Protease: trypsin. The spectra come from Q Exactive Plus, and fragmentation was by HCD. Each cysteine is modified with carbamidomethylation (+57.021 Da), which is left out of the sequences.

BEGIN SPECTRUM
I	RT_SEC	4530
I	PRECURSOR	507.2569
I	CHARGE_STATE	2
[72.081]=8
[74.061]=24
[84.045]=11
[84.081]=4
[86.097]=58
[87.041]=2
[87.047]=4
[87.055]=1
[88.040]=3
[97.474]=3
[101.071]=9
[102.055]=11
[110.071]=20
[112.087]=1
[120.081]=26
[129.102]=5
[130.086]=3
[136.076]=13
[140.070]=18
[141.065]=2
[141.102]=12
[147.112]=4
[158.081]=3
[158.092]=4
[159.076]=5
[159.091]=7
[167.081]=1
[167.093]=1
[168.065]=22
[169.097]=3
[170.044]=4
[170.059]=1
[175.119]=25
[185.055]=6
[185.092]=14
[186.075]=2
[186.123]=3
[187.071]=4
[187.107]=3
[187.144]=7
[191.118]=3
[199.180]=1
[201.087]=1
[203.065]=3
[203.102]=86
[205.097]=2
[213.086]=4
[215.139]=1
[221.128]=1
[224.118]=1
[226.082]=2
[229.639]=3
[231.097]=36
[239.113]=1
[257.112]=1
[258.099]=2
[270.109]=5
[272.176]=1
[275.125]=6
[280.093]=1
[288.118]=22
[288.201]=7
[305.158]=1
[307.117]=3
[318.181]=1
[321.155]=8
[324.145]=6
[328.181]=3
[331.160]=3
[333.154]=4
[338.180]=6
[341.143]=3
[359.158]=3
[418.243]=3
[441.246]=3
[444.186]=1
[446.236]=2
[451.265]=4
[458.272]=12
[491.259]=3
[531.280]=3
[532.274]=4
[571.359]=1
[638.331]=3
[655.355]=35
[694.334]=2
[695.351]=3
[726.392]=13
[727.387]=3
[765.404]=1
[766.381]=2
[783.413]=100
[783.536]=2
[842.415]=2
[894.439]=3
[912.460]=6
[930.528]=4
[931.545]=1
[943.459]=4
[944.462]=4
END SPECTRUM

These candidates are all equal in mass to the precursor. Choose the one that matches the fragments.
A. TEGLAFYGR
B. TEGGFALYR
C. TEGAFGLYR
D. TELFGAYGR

TEGAFGLYR, option C. Number of matched b and y ions: 6 for A, 8 for B, 11 for C and 5 for D.

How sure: secure
Explained peaks: y7 783.413; a2 203.102; immonium L/I 86.097; b2 231.097; y5 655.355; immonium F 120.081; y1 175.119; a1 74.061; b3 288.118; immonium Y 136.076; y6 726.392; immonium E-H2O 84.045; immonium E 102.055; y2-NH3 321.155; y2 338.180; y8 912.460; EG-CO internal 159.076; b3-H2O 270.109; EG internal 187.071; GAFG internal 333.154; b2-H2O 213.086; y3 451.265; y1-NH3 158.092; y5++ 328.181; y8-H2O 894.439; y5-NH3 638.331; y4-NH3 491.259; a4 331.160; b4 359.158; b4-H2O 341.143; y7-NH3 766.381; FG internal 205.097; FGL internal 318.181; immonium R-NH3 112.087